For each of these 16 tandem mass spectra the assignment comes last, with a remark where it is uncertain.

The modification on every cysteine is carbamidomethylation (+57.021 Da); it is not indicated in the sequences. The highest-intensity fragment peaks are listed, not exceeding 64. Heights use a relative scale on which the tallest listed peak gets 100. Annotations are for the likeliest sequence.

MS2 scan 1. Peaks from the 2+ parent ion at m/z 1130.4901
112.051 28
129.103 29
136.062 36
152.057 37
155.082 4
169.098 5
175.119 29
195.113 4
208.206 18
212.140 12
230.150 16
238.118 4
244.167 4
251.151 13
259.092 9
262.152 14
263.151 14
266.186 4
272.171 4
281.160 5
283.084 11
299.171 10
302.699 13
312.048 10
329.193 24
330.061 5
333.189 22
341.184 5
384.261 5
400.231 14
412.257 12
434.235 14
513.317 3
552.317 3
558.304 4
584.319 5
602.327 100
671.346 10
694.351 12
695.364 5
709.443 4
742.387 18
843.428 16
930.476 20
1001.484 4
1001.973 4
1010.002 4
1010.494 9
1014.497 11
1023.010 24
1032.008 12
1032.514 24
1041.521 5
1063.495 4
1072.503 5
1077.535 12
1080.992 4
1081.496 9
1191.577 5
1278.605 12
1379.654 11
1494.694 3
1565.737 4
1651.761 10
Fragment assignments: none
Assignment: none found
Neutral mass: 2258.966 Da

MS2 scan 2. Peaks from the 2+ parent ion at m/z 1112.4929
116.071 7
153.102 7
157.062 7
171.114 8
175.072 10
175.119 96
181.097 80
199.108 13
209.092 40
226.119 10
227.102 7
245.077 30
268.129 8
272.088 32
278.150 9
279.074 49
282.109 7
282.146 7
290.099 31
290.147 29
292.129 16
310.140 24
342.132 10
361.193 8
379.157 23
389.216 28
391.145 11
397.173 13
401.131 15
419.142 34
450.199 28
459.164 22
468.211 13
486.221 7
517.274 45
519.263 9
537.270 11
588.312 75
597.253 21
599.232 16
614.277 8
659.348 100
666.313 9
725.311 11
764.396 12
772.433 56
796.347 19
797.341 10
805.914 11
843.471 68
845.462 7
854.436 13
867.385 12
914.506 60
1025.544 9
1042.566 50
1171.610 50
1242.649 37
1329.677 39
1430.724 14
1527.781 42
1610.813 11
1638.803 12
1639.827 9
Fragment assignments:
  175.119 y1
  290.147 y2
  389.216 y3
  517.274 y4
  588.312 y5
  659.348 y6
  772.433 y7
  843.471 y8
  914.506 y9
  1042.566 y10
  1171.610 y11
  1242.649 y12
  1329.677 y13
  1430.724 y14
  1527.781 y15
  764.396 y15(2+)
  175.072 b2
  290.099 b3
  419.142 b4
  1025.544 y10-NH3
  1610.813 y16-H3PO4
  805.914 y16-H3PO4(2+)
  854.436 y17-H3PO4(2+)
  157.062 b2-H2O
  272.088 b3-H2O
  401.131 b4-H2O
  599.232 b6-H3PO4
  797.341 b8-H3PO4
  391.145 a4
  171.114 PT-CO internal
  181.097 PT-H2O internal
  199.108 PT internal
  209.092 EP-H2O internal
  227.102 EP internal
  245.077 DE internal
  279.074 PT(ph) internal
  342.132 DEP internal
  486.221 PTSAE internal
  614.277 PTSAEQ internal
Assignment: SSDEPT(ph)PTSAEQAALAAQVDR (confidence 0.99)
Mods: phosphorylation on T6 | Theoretical neutral mass: 2222.9693 Da | Error: +0.9 ppm | Neutral mass: 2222.971 Da

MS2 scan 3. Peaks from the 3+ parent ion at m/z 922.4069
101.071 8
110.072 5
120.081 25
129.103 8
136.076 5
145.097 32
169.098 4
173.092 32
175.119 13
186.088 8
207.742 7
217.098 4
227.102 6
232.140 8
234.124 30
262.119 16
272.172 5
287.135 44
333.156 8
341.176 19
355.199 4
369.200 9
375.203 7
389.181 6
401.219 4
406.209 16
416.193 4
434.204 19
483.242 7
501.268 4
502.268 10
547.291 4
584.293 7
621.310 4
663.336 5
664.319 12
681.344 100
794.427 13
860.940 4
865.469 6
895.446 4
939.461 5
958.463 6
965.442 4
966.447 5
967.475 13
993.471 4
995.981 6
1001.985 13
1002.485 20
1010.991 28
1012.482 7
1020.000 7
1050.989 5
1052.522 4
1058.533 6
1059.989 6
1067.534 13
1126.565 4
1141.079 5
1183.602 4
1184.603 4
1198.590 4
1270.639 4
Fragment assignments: none
Assignment: not identified
Neutral mass: 2764.199 Da

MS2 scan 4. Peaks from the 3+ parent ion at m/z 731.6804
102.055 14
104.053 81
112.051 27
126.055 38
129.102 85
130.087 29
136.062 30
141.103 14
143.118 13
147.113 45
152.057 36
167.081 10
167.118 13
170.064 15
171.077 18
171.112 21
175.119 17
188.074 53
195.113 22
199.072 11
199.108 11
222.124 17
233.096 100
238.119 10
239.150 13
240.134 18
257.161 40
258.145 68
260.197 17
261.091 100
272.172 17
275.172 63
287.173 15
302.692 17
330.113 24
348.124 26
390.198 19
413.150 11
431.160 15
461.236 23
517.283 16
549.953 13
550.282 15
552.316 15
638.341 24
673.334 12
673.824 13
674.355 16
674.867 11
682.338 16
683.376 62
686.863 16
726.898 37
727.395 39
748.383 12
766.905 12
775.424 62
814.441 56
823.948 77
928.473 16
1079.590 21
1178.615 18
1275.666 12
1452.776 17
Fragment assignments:
  147.113 y1
  275.172 y2
  390.198 y3
  461.236 y4
  748.383 y7
  261.091 b2
  348.124 b3
  129.102 y1-H2O
  130.087 y1-NH3
  257.161 y2-H2O
  258.145 y2-NH3
  928.473 y9-H3PO4
  1452.776 y14-H3PO4
  726.898 y14-H3PO4(2+)
  775.424 y15-H3PO4(2+)
  823.948 y16-H3PO4(2+)
  330.113 b3-H2O
  431.160 b4-H2O
  233.096 a2
  143.118 VA-CO internal
  167.118 PP-CO internal
  171.112 VA internal
  195.113 PP internal
  199.108 TP internal
  102.055 immonium E
  104.053 immonium M
  727.395 y14-H3PO4(2+) iso1
Assignment: MESTPPPATRVPT(ph)STVADQK (confidence 0.70); or MESTPPPATRVPTS(ph)TVADQK (confidence 0.15); or MESTPPPAT(ph)RVPTSTVADQK (confidence 0.10)
Neutral mass: 2192.019 Da

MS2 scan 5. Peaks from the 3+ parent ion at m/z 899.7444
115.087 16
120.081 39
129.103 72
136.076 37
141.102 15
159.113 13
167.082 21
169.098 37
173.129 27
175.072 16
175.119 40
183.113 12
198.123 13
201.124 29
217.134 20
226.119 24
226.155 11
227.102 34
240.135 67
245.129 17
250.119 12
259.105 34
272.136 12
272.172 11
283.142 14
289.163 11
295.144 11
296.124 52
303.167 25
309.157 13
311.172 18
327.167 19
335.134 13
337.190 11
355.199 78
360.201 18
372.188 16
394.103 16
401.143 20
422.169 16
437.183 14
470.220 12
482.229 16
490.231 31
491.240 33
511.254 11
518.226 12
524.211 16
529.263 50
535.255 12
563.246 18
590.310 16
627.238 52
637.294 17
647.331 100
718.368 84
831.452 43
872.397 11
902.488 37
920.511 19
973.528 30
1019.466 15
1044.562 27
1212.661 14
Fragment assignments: none
Assignment: not identified
Neutral mass: 2696.211 Da

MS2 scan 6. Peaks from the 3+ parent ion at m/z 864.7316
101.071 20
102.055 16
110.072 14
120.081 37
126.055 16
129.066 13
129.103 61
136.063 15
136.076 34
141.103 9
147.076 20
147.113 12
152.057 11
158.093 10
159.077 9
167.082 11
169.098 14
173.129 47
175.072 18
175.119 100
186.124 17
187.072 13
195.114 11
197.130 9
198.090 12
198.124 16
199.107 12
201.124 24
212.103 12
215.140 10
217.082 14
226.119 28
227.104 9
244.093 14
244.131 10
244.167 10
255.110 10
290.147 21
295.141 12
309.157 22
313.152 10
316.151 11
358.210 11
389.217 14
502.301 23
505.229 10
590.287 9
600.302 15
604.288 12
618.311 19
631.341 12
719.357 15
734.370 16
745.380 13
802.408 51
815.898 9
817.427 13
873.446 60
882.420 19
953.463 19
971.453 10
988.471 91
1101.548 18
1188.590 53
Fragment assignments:
  175.119 y1
  290.147 y2
  389.217 y3
  195.114 y3(2+)
  502.301 y4
  631.341 y5
  745.380 y6
  802.408 y7
  873.446 y8
  988.471 y9
  1101.548 y10
  1188.590 y11
  175.072 b2
  505.229 b5
  618.311 b6
  719.357 b7
  882.420 b8
  953.463 b9
  158.093 y1-NH3
  971.453 y9-NH3
  244.093 b3-H2O
  600.302 b6-H2O
  604.288 b12-H3PO4(2+)
  147.076 a2
  129.066 AG internal
  159.077 DA-CO internal
  173.129 SI-CO internal
  187.072 DA internal
  197.130 LT-H2O internal
  201.124 SI internal
  215.140 LT internal
  244.131 DK internal
  316.151 SID internal
  101.071 immonium Q
  102.055 immonium E
  136.076 immonium Y
Assignment: SSSDKLTYAQS(ph)GVSIDAGNELVDR (confidence 0.99)
Mods: phosphorylation on S11 | Theoretical neutral mass: 2591.1752 Da | Error: -0.9 ppm | Neutral mass: 2591.173 Da

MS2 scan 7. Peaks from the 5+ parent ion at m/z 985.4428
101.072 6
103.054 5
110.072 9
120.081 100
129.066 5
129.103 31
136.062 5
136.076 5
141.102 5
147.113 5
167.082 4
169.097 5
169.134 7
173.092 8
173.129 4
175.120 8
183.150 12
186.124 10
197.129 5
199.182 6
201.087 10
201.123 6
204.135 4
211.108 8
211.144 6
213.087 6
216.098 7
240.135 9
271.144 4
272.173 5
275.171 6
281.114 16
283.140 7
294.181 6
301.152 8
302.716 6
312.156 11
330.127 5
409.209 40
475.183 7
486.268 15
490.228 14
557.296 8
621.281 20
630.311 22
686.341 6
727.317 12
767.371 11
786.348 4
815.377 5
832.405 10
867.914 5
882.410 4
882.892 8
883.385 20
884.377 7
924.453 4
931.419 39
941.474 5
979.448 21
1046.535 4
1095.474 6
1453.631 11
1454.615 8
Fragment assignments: none
Assignment: unassigned
Neutral mass: 4922.178 Da

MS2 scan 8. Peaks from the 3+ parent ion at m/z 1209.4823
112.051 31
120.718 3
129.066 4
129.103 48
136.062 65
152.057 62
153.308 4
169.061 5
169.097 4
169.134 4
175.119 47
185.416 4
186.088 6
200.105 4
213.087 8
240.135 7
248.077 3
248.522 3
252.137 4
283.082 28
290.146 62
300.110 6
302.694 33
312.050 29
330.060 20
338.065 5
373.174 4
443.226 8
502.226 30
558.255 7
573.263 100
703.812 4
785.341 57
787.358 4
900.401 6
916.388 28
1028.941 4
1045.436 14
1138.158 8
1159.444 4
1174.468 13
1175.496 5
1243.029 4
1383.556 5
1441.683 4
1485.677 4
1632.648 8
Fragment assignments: none
Assignment: none found
Neutral mass: 3625.425 Da

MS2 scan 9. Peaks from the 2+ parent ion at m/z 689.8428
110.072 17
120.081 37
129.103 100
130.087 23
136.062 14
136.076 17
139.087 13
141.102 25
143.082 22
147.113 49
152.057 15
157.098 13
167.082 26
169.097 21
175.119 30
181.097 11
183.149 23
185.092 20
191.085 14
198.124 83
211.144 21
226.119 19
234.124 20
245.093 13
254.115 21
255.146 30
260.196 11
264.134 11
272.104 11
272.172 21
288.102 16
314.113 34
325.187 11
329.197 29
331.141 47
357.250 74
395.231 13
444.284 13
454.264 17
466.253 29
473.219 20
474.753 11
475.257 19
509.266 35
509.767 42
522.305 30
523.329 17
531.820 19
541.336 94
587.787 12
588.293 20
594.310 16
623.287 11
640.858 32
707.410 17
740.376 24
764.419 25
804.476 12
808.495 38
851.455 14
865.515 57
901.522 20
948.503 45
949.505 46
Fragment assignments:
  147.113 y1
  260.196 y2
  357.250 y3
  444.284 y4
  541.336 y5
  808.495 y8
  865.515 y9
  129.103 y1-H2O
  130.087 y1-NH3
  523.329 y5-H2O
  531.820 y11-H3PO4(2+)
  288.102 b3-H3PO4
  473.219 b5-H3PO4
  740.376 b8-H3PO4
  191.085 a2
  640.858 p-H3PO4(2+)
  226.119 GPA internal
  325.187 GPAV internal
  395.231 PSPL internal
Assignment: SMS(ph)KGPAVPSPLK (confidence 0.75); or S(ph)MSKGPAVPSPLK (confidence 0.25)
Neutral mass: 1377.671 Da

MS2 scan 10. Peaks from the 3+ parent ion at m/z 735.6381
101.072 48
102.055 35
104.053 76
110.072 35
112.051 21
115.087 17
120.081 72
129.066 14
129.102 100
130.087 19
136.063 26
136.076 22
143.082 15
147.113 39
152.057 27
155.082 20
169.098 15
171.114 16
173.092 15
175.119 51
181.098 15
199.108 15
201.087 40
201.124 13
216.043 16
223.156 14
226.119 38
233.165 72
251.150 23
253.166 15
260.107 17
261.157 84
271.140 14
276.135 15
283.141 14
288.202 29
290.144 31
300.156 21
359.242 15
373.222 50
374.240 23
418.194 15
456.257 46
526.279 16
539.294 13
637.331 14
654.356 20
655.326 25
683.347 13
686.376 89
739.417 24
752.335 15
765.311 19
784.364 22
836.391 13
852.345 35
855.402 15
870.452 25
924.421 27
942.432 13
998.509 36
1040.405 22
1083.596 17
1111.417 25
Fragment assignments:
  175.119 y1
  373.222 y3
  752.335 y6
  251.150 b2
  526.279 b5
  655.326 b6
  784.364 b7
  855.402 b8
  942.432 b9
  456.257 y4-H3PO4
  654.356 y6-H3PO4
  418.194 y7-H3PO4(2+)
  924.421 b9-H2O
  223.156 a2
  260.107 MGA internal
  276.135 GFA internal
  102.055 immonium E
  104.053 immonium M
  110.072 immonium H
  120.081 immonium F
Assignment: HLGFAEEASMGAAT(ph)PTT(ph)PTR (confidence 0.95)
Mods: phosphorylation on T14 and phosphorylation on T17 | Theoretical neutral mass: 2203.9011 Da | Error: -3.9 ppm | Neutral mass: 2203.892 Da

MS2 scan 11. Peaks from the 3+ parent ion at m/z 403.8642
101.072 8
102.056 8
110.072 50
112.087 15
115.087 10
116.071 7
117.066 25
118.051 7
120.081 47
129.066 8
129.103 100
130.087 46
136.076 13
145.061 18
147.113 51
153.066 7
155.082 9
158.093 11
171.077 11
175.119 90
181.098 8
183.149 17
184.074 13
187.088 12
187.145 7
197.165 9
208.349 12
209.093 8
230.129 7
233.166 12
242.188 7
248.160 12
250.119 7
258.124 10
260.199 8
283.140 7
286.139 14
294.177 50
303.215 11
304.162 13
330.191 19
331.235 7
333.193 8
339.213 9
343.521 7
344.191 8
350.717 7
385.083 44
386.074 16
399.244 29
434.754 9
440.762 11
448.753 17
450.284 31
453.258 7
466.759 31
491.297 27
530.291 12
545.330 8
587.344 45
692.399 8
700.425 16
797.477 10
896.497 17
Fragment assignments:
  175.119 y1
  303.215 y2
  450.284 y3
  587.344 y4
  294.177 y4(2+)
  700.425 y5
  350.717 y5(2+)
  797.477 y6
  399.244 y6(2+)
  145.061 b2
  158.093 y1-NH3
  440.762 y7-H3PO4(2+)
  117.066 a2
  110.072 immonium H
  112.087 immonium R-NH3
  120.081 immonium F
Assignment: GSST(ph)PLHFKR (confidence 0.80); or GSS(ph)TPLHFKR (confidence 0.15)
Neutral mass: 1208.571 Da

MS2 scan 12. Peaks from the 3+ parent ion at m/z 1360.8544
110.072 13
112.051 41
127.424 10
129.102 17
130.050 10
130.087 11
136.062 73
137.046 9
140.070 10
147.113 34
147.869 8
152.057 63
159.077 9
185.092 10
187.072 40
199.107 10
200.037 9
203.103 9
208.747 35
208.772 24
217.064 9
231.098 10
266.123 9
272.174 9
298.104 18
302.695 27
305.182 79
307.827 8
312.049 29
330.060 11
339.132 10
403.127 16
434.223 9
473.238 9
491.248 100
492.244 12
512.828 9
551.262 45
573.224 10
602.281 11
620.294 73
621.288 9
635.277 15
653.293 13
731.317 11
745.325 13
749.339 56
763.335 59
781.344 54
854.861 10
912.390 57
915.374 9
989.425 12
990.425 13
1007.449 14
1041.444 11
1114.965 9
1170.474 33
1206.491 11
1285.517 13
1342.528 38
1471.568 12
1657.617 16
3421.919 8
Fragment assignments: none
Assignment: no peptide assigned
Neutral mass: 4079.541 Da

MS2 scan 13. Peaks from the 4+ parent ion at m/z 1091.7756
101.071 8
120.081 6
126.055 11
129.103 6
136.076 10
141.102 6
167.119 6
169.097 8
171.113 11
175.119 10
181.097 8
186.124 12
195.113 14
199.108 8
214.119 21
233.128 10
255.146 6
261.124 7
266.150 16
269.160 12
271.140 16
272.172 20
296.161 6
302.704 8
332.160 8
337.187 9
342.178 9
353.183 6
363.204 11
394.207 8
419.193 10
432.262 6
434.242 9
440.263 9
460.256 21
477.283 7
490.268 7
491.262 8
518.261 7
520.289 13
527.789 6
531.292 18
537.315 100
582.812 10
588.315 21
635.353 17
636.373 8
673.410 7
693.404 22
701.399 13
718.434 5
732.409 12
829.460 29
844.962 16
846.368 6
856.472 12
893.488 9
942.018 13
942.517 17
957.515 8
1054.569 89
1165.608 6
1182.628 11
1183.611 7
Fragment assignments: none
Assignment: unknown
Neutral mass: 4363.073 Da

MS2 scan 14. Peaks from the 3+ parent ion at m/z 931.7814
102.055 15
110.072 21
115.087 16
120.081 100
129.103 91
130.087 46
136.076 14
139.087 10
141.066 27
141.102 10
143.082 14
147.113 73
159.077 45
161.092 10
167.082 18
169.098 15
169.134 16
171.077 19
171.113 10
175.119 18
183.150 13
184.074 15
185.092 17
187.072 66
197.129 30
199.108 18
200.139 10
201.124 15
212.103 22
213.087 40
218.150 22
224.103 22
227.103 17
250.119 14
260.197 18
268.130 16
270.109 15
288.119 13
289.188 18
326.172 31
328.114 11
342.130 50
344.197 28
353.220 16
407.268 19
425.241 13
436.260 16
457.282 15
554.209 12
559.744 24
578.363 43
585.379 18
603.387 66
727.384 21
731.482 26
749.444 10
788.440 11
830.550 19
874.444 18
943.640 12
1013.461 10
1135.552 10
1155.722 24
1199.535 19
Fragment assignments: none
Assignment: no confident match
Neutral mass: 2792.322 Da

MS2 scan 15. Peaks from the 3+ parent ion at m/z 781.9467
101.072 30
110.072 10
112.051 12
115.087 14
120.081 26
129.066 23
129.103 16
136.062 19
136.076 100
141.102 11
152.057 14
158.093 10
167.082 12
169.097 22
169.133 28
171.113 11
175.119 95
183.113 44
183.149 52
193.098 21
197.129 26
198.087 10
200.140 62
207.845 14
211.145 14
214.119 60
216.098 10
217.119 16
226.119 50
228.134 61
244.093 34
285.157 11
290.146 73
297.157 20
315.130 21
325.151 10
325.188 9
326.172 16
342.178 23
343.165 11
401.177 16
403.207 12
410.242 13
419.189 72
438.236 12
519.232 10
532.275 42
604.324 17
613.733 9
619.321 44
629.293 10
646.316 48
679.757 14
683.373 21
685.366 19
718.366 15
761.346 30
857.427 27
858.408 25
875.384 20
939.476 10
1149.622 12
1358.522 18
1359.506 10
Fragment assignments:
  175.119 y1
  290.146 y2
  419.189 y3
  532.275 y4
  646.316 y5
  761.346 y6
  875.384 y7
  129.066 b2
  228.134 b3
  342.178 b4
  158.093 y1-NH3
  401.177 y3-H2O
  629.293 y5-NH3
  325.151 b4-NH3
  438.236 b5-NH3
  101.072 a2
  200.140 a3
  171.113 AV internal
  214.119 VN internal
  285.157 AVN internal
  343.165 NID internal
  136.076 immonium Y
Assignment: GAVNIDGYDS(ph)DS(ph)DNDNLEDR (confidence 0.95)
Mods: phosphorylation on S10 and phosphorylation on S12 | Theoretical neutral mass: 2342.8213 Da | Error: -1.3 ppm | Neutral mass: 2342.818 Da

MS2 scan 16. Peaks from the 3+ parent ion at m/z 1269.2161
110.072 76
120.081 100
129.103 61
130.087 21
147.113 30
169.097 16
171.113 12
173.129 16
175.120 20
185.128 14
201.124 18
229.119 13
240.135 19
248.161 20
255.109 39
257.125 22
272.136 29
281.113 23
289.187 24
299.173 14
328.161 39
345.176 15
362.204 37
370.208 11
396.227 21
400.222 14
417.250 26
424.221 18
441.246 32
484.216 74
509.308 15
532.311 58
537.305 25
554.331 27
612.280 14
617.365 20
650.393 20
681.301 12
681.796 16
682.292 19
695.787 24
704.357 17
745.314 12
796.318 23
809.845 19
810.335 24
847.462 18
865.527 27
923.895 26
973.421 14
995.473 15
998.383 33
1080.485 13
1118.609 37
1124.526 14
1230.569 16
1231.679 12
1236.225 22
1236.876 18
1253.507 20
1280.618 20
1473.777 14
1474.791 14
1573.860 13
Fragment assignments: none
Assignment: unidentified
Neutral mass: 3804.626 Da

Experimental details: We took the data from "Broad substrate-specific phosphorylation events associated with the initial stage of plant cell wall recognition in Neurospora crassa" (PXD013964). This sample is of Neurospora crassa origin. Mycelia lysed, reduced, alkylated, trypsin digested, C18 desalted; 200 µg peptides enriched for phosphopeptides by Fe3+-NTA IMAC; label-free LC-MS/MS on Q Exactive (HF) for global and phospho-proteome.